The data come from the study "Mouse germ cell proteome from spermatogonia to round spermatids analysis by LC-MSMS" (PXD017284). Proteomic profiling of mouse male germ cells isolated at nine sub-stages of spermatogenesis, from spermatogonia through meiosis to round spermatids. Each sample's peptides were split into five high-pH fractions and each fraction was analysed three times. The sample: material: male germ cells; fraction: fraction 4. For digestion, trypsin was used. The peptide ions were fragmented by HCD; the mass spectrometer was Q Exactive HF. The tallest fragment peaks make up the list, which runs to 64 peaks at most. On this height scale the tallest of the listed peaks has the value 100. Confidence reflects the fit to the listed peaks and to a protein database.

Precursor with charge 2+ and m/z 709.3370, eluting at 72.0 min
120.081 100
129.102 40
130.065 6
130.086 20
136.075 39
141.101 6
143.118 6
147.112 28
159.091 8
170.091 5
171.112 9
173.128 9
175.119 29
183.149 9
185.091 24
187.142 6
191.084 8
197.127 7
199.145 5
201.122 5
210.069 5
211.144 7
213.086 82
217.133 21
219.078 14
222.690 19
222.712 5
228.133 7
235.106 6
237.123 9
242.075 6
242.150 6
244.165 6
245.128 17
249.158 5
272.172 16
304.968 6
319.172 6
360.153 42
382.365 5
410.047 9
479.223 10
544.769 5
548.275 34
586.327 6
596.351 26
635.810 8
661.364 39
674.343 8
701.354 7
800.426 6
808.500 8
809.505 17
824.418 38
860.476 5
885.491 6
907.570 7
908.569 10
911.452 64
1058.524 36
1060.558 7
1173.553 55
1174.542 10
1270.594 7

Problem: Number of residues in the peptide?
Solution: Residue count: 12.

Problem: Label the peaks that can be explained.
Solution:
mz,ion
175.119,y1 +R
319.172,y3 +SG
548.275,y5 +TQ
661.364,y6 +I
824.418,y7 +Y
911.452,y8 +S
1058.524,y9 +F
1173.553,y10 +D
1270.594,y11 +P
635.810,y11^2
245.128,b2 +FP
360.153,b3 +D
217.133,a2
185.091,int(PD-CO)
213.086,int(PD)
235.106,int(FS)
120.081,Imm-F
136.075,Imm-Y

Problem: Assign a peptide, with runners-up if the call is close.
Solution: FPDFSYITQSGR
Est. probability: 0.99

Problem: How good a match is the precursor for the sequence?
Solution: The error is -5.6 ppm, given a calculated m/z of 709.3410.

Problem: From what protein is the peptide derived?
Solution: Integrator complex subunit 11 (Ints11, Q9CWS4), residues 45 to 56.

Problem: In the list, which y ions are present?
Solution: y1, y3, y5, y6, y7, y8, y9, y10 and y11.